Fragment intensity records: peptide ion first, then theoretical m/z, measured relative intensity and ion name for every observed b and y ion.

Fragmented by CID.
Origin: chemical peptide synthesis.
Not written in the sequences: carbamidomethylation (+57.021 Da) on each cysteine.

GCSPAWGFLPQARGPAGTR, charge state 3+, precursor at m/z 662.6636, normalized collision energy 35
218.059; 2 b_2
251.143; 1 y_5^2
276.167; 1 y_2
305.091; 4 b_3
333.188; 1 y_3
393.222; 1 y_8^2
402.144; 1 b_4
404.225; 1 y_4
457.252; 1 y_9^2
473.181; 4 b_5
501.278; 2 y_5
505.778; 23 y_10^2
558.299; 3 y_6
562.320; 10 y_11^2
635.854; 9 y_12^2
714.401; 3 y_7
716.282; 4 b_7
757.405; 44 y_14^2
785.438; 3 y_8
791.883; 1 b_15^2
792.923; 8 y_15^2
827.401; 2 b_16^2
841.450; 100 y_16^2
855.912; 4 b_17^2
863.350; 8 b_8
884.966; 78 y_17^2
906.436; 2 b_18^2
913.496; 1 y_9
964.981; 1 y_18^2
976.435; 6 b_9
1010.549; 1 y_10
1073.487; 1 b_10
1123.633; 1 y_11
1201.546; 1 b_11

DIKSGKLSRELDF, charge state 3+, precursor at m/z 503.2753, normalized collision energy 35
166.086; 22 y_1
179.110; 1 b_3^2
229.118; 11 b_2
251.137; 1 b_5^2
281.113; 15 y_2
315.184; 2 b_6^2
340.174; 2 y_5^2
371.727; 8 b_7^2
394.197; 2 y_3
415.243; 1 b_8^2
444.245; 8 b_4
501.267; 1 b_5
504.280; 1 y_8^2
523.240; 1 y_4
532.790; 8 y_9^2
557.814; 78 b_10^2
576.306; 100 y_10^2
614.356; 55 b_11^2
629.362; 18 b_6
671.870; 100 b_12^2
679.341; 5 y_5
696.896; 4 y_12^2
742.446; 1 b_7
766.373; 30 y_6
829.478; 1 b_8
879.457; 14 y_7
985.579; 1 b_9
1007.552; 1 y_8
1064.573; 1 y_9
1114.621; 1 b_10
1151.605; 2 y_10

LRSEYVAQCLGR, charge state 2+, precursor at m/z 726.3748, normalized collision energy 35
232.140; 4 y_2
270.192; 13 b_2
345.224; 5 y_3
357.224; 8 b_3
402.213; 2 y_7^2
474.251; 3 b_8^2
486.267; 42 b_4
505.255; 19 y_4
548.266; 1 y_9^2
554.266; 10 b_9^2
591.782; 5 y_10^2
633.314; 38 y_5
639.319; 9 b_11^2
649.330; 18 b_5
669.833; 12 y_11^2
704.351; 100 y_6
748.399; 36 b_6
803.419; 46 y_7
819.436; 29 b_7
947.495; 32 b_8
966.483; 91 y_8
1095.525; 20 y_9
1107.525; 17 b_9
1182.557; 86 y_10
1220.609; 11 b_10
1277.631; 25 b_11

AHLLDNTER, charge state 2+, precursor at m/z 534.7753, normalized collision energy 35
175.119; 2 y_1
209.103; 48 b_2
218.139; 1 b_4^2
260.130; 1 y_4^2
275.653; 1 b_5^2
304.162; 9 y_2
317.643; 1 y_5^2
322.187; 49 b_3
332.674; 1 b_6^2
374.185; 1 y_6^2
383.198; 1 b_7^2
405.209; 2 y_3
430.727; 1 y_7^2
435.271; 9 b_4
447.719; 1 b_8^2
499.257; 20 y_8^2
519.252; 17 y_4
550.298; 9 b_5
634.279; 29 y_5
664.341; 1 b_6
747.363; 70 y_6
765.389; 1 b_7
860.447; 100 y_7
894.432; 3 b_8
997.506; 1 y_8

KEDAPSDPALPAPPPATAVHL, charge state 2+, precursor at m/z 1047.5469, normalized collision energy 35
368.229; 1 y_3
373.172; 2 b_3
439.266; 1 y_4
444.209; 5 b_4
487.277; 1 y_10^2
540.314; 2 y_5
541.262; 2 b_5
561.277; 1 b_11^2
592.345; 1 y_12^2
611.351; 1 y_6
628.294; 2 b_6
645.322; 1 b_13^2
676.390; 1 y_14^2
708.404; 3 y_7
733.904; 1 y_15^2
742.375; 1 b_15^2
743.321; 100 b_7
777.420; 1 y_16^2
777.894; 1 b_16^2
805.457; 6 y_8
825.946; 1 y_17^2
828.417; 1 b_17^2
840.373; 1 b_8
861.465; 7 y_18^2
863.936; 3 b_18^2
902.509; 67 y_9
911.411; 9 b_9
913.470; 5 b_19^2
918.978; 1 y_19^2
973.547; 6 y_10
982.000; 31 b_20^2
1024.495; 60 b_10
1070.599; 58 y_11
1121.547; 1 b_11
1183.683; 7 y_12
1192.584; 34 b_12
1254.720; 1 y_13
1289.637; 2 b_13
1351.773; 100 y_14
1386.690; 1 b_14
1466.800; 1 y_15
1483.743; 1 b_15
1553.832; 1 y_16
1554.780; 2 b_16
1650.885; 7 y_17
1655.828; 1 b_17
1721.922; 3 y_18
1726.865; 1 b_18
1825.933; 10 b_19
1836.949; 1 y_19
1965.992; 1 y_20

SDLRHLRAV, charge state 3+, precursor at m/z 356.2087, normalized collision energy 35
118.086; 1 y_1
173.116; 1 y_3^2
189.123; 1 y_2
203.066; 12 b_2
229.658; 2 y_4^2
236.629; 2 b_4^2
298.187; 9 y_5^2
305.159; 17 b_5^2
345.224; 10 y_3
361.701; 1 b_6^2
376.238; 13 y_6^2
432.780; 100 y_7^2
439.751; 2 b_7^2
458.309; 21 y_4
472.251; 3 b_4
475.270; 2 b_8^2
490.293; 32 y_8^2
595.367; 2 y_5
609.310; 3 b_5
722.394; 1 b_6
751.469; 1 y_6

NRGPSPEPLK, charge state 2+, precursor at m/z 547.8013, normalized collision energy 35
260.197; 4 y_2
271.151; 6 b_2
305.159; 1 b_6^2
328.173; 1 b_3
357.250; 58 y_3
369.680; 1 b_7^2
384.219; 1 y_7^2
418.206; 8 b_8^2
425.226; 1 b_4
474.749; 5 b_9^2
486.292; 1 y_4
490.780; 1 y_9^2
512.258; 18 b_5
583.345; 8 y_5
609.310; 2 b_6
670.377; 1 y_6
738.353; 100 b_7
767.430; 3 y_7
824.451; 13 y_8
835.406; 2 b_8
948.490; 31 b_9
980.552; 1 y_9

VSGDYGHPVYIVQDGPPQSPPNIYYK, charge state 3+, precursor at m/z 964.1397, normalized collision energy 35
310.176; 5 y_2
359.156; 2 b_4
407.180; 1 b_8^2
447.740; 1 y_7^2
473.239; 19 y_3
491.256; 1 y_8^2
522.219; 1 b_5
538.246; 1 b_10^2
555.285; 1 y_9^2
579.241; 1 b_6
586.324; 5 y_4
594.788; 7 b_11^2
603.811; 3 y_10^2
644.322; 6 b_12^2
652.338; 100 y_11^2
680.848; 41 y_12^2
700.366; 3 y_5
708.351; 7 b_13^2
716.300; 10 b_7
738.362; 10 y_13^2
765.865; 13 b_14^2
794.376; 16 b_15^2
797.419; 4 y_6
802.391; 20 y_14^2
813.353; 1 b_8
842.902; 18 b_16^2
851.925; 15 y_15^2
891.428; 5 b_17^2
894.472; 72 y_7
908.467; 5 y_16^2
912.421; 9 b_9
955.458; 14 b_18^2
981.504; 44 y_8
989.999; 34 y_17^2
998.974; 62 b_19^2
1039.533; 1 y_18^2
1047.500; 3 b_20^2
1075.484; 6 b_10
1088.060; 8 y_19^2
1109.563; 2 y_9
1153.048; 4 b_22^2
1156.589; 1 y_20^2
1185.100; 4 y_21^2
1188.568; 17 b_11
1206.615; 16 y_10
1209.590; 43 b_23^2
1287.637; 22 b_12
1291.122; 26 b_24^2
1303.668; 12 y_11
1324.145; 1 y_23^2
1360.690; 10 y_12
1372.653; 20 b_25^2
1396.172; 1 y_25^2
1415.695; 10 b_13
1475.717; 6 y_13
1530.722; 14 b_14
1587.744; 23 b_15
1603.775; 2 y_14
1684.797; 1 b_16
1702.844; 1 y_15
1909.908; 1 b_18
1978.991; 1 y_17
1996.940; 1 b_19

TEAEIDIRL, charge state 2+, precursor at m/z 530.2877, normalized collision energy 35
231.098; 46 b_2
288.203; 14 y_2
302.135; 14 b_3
315.203; 1 y_5^2
401.287; 28 y_3
415.243; 4 y_7^2
431.177; 22 b_4
464.740; 53 b_8^2
516.314; 41 y_4
544.261; 10 b_5
629.398; 40 y_5
659.288; 13 b_6
758.441; 25 y_6
772.372; 6 b_7
829.478; 100 y_7
928.473; 4 b_8
958.520; 1 y_8

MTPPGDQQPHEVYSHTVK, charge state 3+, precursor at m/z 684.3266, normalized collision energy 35
233.095; 4 b_2
246.181; 1 y_2
286.164; 1 y_5^2
330.148; 1 b_3
347.229; 1 y_3
417.229; 1 y_7^2
427.201; 1 b_4
484.222; 1 b_5
484.288; 1 y_4
545.243; 1 b_10^2
550.280; 1 y_9^2
571.320; 1 y_5
598.807; 1 y_10^2
599.249; 2 b_6
609.764; 1 b_11^2
662.836; 1 y_11^2
726.865; 4 y_12^2
727.308; 4 b_7
734.383; 1 y_6
740.830; 1 b_13^2
812.889; 3 y_14^2
833.452; 1 y_7
852.875; 4 b_15^2
855.367; 1 b_8
861.416; 33 y_15^2
903.399; 1 b_16^2
909.942; 100 y_16^2
960.466; 5 y_17^2
962.494; 1 y_8
1089.478; 1 b_10
1099.553; 1 y_9
1196.606; 1 y_10
1218.521; 1 b_11
1324.664; 1 y_11
1452.723; 1 y_12

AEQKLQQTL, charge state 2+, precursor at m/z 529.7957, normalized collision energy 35
201.087; 19 b_2
229.124; 1 b_4^2
233.150; 31 y_2
329.146; 14 b_3
349.695; 1 b_6^2
361.208; 30 y_3
413.725; 7 b_7^2
429.756; 38 y_7^2
457.241; 18 b_4
464.248; 100 b_8^2
489.267; 20 y_4
494.277; 4 y_8^2
570.325; 33 b_5
602.351; 16 y_5
698.383; 72 b_6
730.446; 23 y_6
826.442; 57 b_7
858.504; 35 y_7
927.489; 5 b_8
987.547; 1 y_8